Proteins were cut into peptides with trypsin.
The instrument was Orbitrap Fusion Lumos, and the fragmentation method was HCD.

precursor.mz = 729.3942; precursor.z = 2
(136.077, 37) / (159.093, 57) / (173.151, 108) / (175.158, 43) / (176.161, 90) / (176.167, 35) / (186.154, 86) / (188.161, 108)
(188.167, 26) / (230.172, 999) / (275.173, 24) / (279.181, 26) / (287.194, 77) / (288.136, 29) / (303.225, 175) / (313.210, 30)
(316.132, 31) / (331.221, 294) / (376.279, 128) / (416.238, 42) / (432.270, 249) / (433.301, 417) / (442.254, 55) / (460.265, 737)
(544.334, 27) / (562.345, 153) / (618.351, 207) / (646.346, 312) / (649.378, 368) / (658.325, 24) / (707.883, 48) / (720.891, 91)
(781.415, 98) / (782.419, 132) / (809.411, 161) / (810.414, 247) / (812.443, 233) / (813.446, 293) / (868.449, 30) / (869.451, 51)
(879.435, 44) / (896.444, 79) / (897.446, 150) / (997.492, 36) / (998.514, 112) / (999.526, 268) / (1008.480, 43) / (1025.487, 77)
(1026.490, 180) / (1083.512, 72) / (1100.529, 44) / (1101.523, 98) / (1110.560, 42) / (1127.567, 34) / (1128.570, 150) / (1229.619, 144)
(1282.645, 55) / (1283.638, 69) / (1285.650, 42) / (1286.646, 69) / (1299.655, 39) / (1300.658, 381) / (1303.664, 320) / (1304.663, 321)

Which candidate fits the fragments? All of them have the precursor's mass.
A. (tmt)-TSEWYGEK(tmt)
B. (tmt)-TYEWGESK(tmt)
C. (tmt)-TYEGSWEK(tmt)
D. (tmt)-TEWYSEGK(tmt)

Candidate D, (tmt)-TEWYSEGK(tmt). Looking at matched b and y ions, we get 5 for A, 5 for B, 3 for C and 12 for D.

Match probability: 99%
Explained peaks: 136.08 -> imm(Y) | 159.09 -> imm(W) | 230.17 -> whole tag | 288.14 -> int EW-CO | 303.23 -> a(1) | 316.13 -> int EW | 331.22 -> b(1) | 376.28 -> y(1) | 432.27 -> a(2) | 433.30 -> y(2) | 442.25 -> b(2)-H2O | 460.27 -> b(2) | 544.33 -> y(3)-H2O | 562.35 -> y(3) | 618.35 -> a(3) | 646.35 -> b(3) | 649.38 -> y(4) | 781.42 -> a(4) | 809.41 -> b(4) | 812.44 -> y(5) | 868.45 -> a(5) | 896.44 -> b(5) | 997.49 -> a(6) | 1025.49 -> b(6) | 1127.57 -> y(7)